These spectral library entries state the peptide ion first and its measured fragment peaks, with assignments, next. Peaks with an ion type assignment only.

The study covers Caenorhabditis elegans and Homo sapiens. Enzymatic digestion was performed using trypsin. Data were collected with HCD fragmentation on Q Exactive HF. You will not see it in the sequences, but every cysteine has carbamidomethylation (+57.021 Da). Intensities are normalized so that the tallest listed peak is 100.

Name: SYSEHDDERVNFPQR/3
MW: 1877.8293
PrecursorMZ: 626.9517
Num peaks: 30
136.075 22 immonium Y
158.092 4 y1-NH3
175.119 31 y1
189.086 8 int. SE-CO
199.072 3 int. SE-H2O
217.081 9 int. SE
223.107 100 a2
226.118 4 int. PQ
251.102 15 b2
253.092 3 int. HD
267.108 2 int. EH
320.125 4 b3-H2O
338.136 4 b3
354.139 3 int. SEH
368.119 6 int. HDD
383.203 5 y3-NH3
400.231 10 y3
523.280 20 y8 2+
547.293 3 y4
576.239 2 a5
580.789 6 y9 2+
604.232 2 b5
638.309 8 y10 2+
706.836 13 y11 2+
760.407 6 y6
762.350 3 y12-H2O 2+
771.357 8 y12 2+
806.368 3 y13-NH3 2+
814.873 29 y13 2+
834.290 6 b7
Conf.: 0.99